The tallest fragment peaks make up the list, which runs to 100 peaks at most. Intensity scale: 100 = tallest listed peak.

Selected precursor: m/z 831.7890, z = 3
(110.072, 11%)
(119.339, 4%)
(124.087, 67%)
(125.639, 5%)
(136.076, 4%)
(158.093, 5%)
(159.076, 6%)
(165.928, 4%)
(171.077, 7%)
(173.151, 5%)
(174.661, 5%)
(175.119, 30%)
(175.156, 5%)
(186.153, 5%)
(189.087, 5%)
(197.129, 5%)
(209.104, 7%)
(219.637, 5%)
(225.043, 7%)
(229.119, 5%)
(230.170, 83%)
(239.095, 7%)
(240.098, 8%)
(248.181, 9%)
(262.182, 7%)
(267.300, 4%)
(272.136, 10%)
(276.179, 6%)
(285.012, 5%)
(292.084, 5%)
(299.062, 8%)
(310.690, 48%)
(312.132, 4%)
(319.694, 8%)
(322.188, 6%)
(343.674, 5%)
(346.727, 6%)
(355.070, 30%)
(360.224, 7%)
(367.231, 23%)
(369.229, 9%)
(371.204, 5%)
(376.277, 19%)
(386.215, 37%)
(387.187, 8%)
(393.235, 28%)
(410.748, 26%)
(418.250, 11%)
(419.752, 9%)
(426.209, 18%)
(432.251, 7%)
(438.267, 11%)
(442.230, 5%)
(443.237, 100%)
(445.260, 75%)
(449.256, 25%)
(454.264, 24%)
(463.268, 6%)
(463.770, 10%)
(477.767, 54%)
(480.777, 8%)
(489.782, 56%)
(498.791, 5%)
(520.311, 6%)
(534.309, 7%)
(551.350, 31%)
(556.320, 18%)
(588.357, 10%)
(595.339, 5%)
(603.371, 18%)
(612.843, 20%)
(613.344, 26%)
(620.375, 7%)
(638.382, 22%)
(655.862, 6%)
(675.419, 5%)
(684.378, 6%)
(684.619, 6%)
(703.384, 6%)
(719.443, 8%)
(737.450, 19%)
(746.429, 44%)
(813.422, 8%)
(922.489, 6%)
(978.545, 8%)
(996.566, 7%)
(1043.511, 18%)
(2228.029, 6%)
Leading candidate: [+229.1629]-HALSVTSALDLLTEEQIGPNR
Confidence: 99%
Mass error: +0.6 ppm; Intensity explained: 55%; Bonds covered: 16 of 20; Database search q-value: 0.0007; Species: Mus musculus; Measured neutral mass: 2492.345 Da; Order taken from the database: L9-D10, T13-E14, P19-N20
Fragment ions:
443.237 y4
230.170 cleaved tag
489.782 b8-H2O++
310.690 b4-H2O++
386.215 y3
551.350 b3
175.119 y1
410.748 b6-H2O++
613.344 b10++ isotope
454.264 b7-H2O++
367.231 b1
638.382 b4
612.843 b10++
737.450 b5
1043.511 y9
556.320 y5
426.209 y4-NH3
438.267 b2
110.072 Imm-H
272.136 y2-NH3
419.752 b6++
369.229 b5++
813.422 y7
387.187 SALD internal
319.694 b4++
719.443 b5-H2O
360.224 b5-H2O++
171.077 TS-H2O internal
996.566 b8
620.375 b4-H2O
684.378 y6
276.179 b3++
159.076 SA internal
463.268 b7++
158.093 y1-NH3
498.791 b8++
229.119 LD internal
219.637 b2++
189.087 TS internal

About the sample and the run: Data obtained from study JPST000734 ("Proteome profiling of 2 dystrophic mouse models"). Species of origin: Mus musculus. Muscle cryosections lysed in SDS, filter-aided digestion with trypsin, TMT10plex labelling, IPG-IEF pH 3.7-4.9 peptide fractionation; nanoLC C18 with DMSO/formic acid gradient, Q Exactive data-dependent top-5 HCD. The sample: strain: C57BL/6 background; material: tibialis anterior muscle; health: mixed: healthy and Duchenne muscular dystrophy models; time: 80 weeks of age; multiplexed genotypes: wild type, mdx, mdx52 (3 mice each); fraction: IEF fraction 67. enzyme=trypsin. How were the spectra acquired? On Q Exactive, using HCD.